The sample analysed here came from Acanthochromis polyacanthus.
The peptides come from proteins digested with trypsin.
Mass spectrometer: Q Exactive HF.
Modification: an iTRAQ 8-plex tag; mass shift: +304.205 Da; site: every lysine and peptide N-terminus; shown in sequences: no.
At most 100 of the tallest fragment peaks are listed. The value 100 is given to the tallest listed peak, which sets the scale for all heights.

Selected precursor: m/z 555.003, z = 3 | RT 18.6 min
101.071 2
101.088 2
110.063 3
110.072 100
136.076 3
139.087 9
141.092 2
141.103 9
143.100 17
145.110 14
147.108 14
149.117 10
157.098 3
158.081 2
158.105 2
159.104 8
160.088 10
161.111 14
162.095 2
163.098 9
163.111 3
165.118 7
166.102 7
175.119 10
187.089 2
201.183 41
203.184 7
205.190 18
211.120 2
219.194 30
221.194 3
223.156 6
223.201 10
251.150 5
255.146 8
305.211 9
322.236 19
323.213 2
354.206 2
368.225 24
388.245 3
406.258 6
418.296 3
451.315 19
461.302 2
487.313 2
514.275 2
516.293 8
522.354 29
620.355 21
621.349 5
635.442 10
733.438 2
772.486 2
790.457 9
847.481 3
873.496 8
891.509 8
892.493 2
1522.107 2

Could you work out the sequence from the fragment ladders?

The precursor at m/z 555.003, charge 3+, has a neutral mass of 1661.987 Da.

y ladder (C-terminus first), start = water + proton (19.018):
y1 451.315: +432.297 = K(+304.21)
y2 522.354: +71.039 = A
y3 635.442: +113.088 = L/I
y4 772.486: +137.044 = H
The last y ion falls 890.51 short of MH+, which corresponds to an unread stretch

From the N-terminus, the b series, with one proton (1.007) as its origin:
b1 406.258: +405.251 = T with the terminal +304.21
b3 620.355: +214.097 = a mass that would fit D + V
b4 733.438: +113.083 = L/I
b5 790.457: +57.019 = G
b6 891.509: +101.052 = T

Combined: T(214.097 Da)LGTHLAK. These steps give only the mass of each gap. Leu and Ile weigh the same, so both are written L.

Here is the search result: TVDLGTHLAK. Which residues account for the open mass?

- VD: calculated 214.095, observed 214.097
Total: 1661.993 Da calculated, 1661.987 Da from the precursor.

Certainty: 99%
Annotation: imm(H) (110.07); whole tag (305.21); b1 (406.26); y1 (451.32); b2-18 (487.31); y2 (522.35); b3 (620.36); y3 (635.44); b4 (733.44); y4 (772.49); b5 (790.46); b6-18 (873.50); b6 (891.51)